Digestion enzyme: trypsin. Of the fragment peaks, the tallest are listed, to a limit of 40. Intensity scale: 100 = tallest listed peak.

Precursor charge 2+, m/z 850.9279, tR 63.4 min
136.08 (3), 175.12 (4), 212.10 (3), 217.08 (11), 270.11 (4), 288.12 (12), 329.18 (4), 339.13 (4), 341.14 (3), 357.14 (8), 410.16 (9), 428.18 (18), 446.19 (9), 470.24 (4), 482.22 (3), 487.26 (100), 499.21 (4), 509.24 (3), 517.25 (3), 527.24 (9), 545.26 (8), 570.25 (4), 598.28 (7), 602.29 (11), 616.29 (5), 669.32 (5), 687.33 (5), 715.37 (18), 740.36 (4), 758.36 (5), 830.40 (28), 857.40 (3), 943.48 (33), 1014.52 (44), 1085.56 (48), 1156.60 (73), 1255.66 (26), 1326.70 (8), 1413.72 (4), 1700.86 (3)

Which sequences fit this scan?
SEASAVAAALDLDPQSR
P(correct): 0.99

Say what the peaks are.
y1 175.12, y4 487.26, y5 602.29, y6 715.37, y7 830.40, y8 943.48, y9 1014.52, y10 1085.56, y11 1156.60, y12 1255.66, y13 1326.70, y14 1413.72, b2 217.08, b3 288.12, b5 446.19, b6 545.26, b7 616.29, b8 687.33, b9 758.36, y4-NH3 470.24, b3-H2O 270.11, b4-H2O 357.14, b5-H2O 428.18, b6-H2O 527.24, b7-H2O 598.28, b8-H2O 669.32, b9-H2O 740.36, internal ASAV 329.18, internal DPQ 341.14

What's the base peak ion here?
That's y4 at m/z 487.26, in other words the last 4 residues (PQSR), charge 1+.